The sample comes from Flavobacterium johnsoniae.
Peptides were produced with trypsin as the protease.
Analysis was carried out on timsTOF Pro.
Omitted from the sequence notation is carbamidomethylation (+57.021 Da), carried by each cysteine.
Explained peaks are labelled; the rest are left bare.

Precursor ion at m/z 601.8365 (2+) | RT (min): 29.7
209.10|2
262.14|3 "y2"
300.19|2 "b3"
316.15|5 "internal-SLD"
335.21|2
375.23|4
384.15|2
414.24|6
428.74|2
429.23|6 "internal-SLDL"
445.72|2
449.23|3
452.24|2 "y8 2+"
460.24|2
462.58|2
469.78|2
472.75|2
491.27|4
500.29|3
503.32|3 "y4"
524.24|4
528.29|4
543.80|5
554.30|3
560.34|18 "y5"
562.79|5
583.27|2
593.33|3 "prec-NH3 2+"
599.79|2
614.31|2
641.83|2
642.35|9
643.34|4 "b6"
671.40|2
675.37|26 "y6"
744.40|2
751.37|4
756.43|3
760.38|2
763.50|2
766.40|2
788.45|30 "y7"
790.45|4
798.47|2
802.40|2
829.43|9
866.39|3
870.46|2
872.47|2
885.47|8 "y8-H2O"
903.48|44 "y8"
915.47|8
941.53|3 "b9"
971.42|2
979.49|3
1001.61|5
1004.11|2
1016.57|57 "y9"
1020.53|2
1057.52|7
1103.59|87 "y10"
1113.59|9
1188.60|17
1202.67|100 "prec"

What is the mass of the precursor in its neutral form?
Take the m/z, subtract 1.00728, multiply what remains by 2, and you get 1201.658 Da.

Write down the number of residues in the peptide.
It contains 11 residues.

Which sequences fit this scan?
VSLDLDGKLDK [near certain]

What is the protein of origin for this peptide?
Iron complex outermembrane recepter protein (SAMN05444388_104265, A0A1M5MQV2), residues 263 to 273.

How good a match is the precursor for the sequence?
With a calculated m/z of 601.8350, the error comes to +2.5 ppm.

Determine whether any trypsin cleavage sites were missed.
1; cleavage was missed after K8.

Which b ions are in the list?
b3, b6 and b9.